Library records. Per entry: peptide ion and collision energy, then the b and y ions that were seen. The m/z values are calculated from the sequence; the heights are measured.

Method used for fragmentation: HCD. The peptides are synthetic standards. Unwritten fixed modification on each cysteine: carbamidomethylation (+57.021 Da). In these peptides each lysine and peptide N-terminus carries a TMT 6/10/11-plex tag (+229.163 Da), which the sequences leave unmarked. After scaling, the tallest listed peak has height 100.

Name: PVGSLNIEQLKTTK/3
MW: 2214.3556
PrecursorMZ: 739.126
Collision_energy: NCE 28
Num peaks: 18
376.276 82 y(1)
426.291 36 b(2)
468.318 18 y(4)^2
477.323 27 y(2)
483.313 18 b(3)
524.860 36 y(5)^2
570.345 18 b(4)
578.371 64 y(3)
588.889 100 y(6)^2
653.411 18 y(7)^2
766.974 27 y(9)^2
797.472 18 b(6)
867.032 18 y(11)^2
870.027 36 b(12)^2
895.543 82 y(12)^2
920.551 18 b(13)^2
935.629 18 y(4)
1039.599 27 b(8)

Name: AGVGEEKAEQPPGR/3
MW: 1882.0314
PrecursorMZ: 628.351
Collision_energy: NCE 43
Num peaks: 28
175.119 51 y(1)
232.140 6 y(2)
301.207 36 b(1)
329.193 22 y(3)
358.229 39 b(2)
426.246 100 y(4)
457.297 29 b(3)
514.319 15 b(4)
554.305 36 y(5)
556.325 19 y(8)^2
565.335 33 b(7)^2
600.853 27 b(8)^2
620.846 12 y(9)^2
643.361 23 b(5)
665.374 56 b(9)^2
683.347 9 y(6)
685.367 1 y(10)^2
713.878 11 y(11)^2
729.404 32 b(10)^2
754.384 13 y(7)
763.412 5 y(12)^2
772.404 14 b(6)
777.930 2 b(11)^2
791.923 13 y(13)^2
854.967 10 b(13)^2
1111.642 2 y(8)
1240.685 1 y(9)
1426.749 4 y(11)

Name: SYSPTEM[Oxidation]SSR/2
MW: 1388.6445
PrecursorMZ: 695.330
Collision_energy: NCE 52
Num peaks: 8
175.119 100 y(1)
262.151 51 y(2)
317.202 83 b(1)
349.183 27 y(3)
480.266 58 b(2)
567.298 94 b(3)
765.398 16 b(5)
894.441 6 b(6)